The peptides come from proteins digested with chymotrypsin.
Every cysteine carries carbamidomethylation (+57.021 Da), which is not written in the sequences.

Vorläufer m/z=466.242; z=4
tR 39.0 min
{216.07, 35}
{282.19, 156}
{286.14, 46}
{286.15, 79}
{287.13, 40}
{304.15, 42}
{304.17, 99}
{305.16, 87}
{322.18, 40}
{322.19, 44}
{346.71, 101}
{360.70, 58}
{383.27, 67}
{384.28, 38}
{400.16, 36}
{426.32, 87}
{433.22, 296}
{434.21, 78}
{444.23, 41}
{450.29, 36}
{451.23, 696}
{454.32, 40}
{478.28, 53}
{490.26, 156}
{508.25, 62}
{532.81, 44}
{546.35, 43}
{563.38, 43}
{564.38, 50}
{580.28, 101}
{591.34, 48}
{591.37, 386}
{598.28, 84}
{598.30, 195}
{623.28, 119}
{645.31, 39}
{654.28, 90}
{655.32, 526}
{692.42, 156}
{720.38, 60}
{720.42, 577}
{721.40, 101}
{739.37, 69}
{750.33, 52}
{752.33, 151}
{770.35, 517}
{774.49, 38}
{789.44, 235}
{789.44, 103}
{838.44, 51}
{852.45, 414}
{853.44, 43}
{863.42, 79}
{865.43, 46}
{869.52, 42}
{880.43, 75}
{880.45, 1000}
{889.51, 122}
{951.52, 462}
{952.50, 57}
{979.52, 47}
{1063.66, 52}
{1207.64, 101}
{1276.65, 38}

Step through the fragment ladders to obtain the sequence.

From precursor m/z 466.242 and charge 4+, the neutral mass comes to 1860.939 Da.

y ladder, read from the C-terminal end, beginning with water plus a proton (19.018):
y2 322.19: +303.17 = a gap (could be F + R, in either order)
y3 451.23: +129.04 = E
y4 598.30: +147.07 = F
y5 655.32: +57.02 = G
y6 770.35: +115.03 = D
How far from the last y ion to MH+? 1091.60 = an unread stretch

b series, read from the N-terminus, starting from a proton (1.007):
b(n) 383.27: +382.26 = an unread stretch
b(n) 454.32: +71.05 = A
b(n) 591.37: +137.05 = H
b(n) 720.42: +129.05 = E
b(n) 880.45: +160.03 = C(+57.02)
b(n) 979.52: +99.07 = V
b(n) 1207.64: +228.12 = a gap (could be D + L/I, or E + V, in either order)

Between the cleavages of b 979.52 and y 770.35, by the precursor mass: 113.08 = L/I

Result: [382.26 Da]AHECVLDGFE[303.17 Da], incomplete where a mass is shown. I and L are not distinguished.

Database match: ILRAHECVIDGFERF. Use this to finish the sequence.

The gap of 382.26 is ILR, calculated 382.269.
The gap of 303.17 is RF, calculated 303.170.
Calculated mass 1860.930 Da; observed 1860.939 Da.

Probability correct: 99%
What each peak is:
| m/z | ion |
|---|---|
| 322.19 | y2 |
| 451.23 | y3 |
| 598.30 | y4 |
| 655.32 | y5 |
| 770.35 | y6 |
| 383.27 | b3 |
| 454.32 | b4 |
| 591.37 | b5 |
| 720.42 | b6 |
| 880.45 | b7 |
| 979.52 | b8 |
| 490.26 | b8(2+) |
| 1207.64 | b10 |
| 305.16 | y2-NH3 |
| 433.22 | y3-H2O |
| 434.21 | y3-NH3 |
| 752.33 | y6-H2O |
| 865.43 | y7-H2O |
| 863.42 | b7-NH3 |
| 426.32 | a4 |
| 563.38 | a5 |
| 852.45 | a7 |
| 951.52 | a8 |
| 286.14 | int. IDG |
| 286.15 | int. ER |